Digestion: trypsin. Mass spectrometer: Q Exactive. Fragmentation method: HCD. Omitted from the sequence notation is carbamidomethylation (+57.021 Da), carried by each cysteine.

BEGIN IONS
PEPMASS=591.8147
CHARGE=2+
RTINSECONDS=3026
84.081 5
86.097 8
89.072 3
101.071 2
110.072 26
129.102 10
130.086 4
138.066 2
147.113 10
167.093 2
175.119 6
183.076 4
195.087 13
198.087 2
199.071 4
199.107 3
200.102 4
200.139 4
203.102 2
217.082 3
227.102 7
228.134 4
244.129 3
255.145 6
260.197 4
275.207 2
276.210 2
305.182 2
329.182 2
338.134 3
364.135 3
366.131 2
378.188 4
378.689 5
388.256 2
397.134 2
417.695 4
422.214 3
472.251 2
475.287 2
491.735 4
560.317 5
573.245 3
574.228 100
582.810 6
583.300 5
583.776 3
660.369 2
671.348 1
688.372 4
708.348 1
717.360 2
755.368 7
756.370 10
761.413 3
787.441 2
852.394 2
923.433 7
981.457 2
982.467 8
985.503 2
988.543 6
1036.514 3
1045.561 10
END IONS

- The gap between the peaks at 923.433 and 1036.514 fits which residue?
  Subtraction gives 113.081, which matches the residue mass of leucine or isoleucine (L/I) (113.084).

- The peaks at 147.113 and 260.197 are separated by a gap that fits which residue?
  The gap amounts to 113.084; the matching residue is leucine or isoleucine (L/I) at residue mass 113.084.

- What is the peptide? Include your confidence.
  HGGGLTGQSGAIK, 99%

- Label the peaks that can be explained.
  147.113 [y1], 260.197 [y2], 388.256 [y4], 475.287 [y5], 660.369 [y7], 761.413 [y8], 988.543 [y11], 1045.561 [y12], 195.087 [b2], 422.214 [b5], 708.348 [b8], 852.394 [b10], 923.433 [b11], 1036.514 [b12], 129.102 [y1-18], 130.086 [y1-17], 417.695 [b10-18^2], 167.093 [a2], 582.810 [parent-18^2], 583.300 [parent-17^2], 228.134 [int GGL], 329.182 [int GGLT], 84.081 [Imm-K-17], 86.097 [Imm-L/I], 101.071 [Imm-Q], 110.072 [Imm-H]

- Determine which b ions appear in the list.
  b2, b5, b8, b10, b11 and b12.

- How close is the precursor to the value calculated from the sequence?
  The calculated m/z equals 591.8149; accordingly, the error equals -0.4 ppm.

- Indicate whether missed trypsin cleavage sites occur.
  None present.

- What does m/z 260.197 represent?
  m/z 260.197, ion y2, the last 2 residues (IK), charge 1+.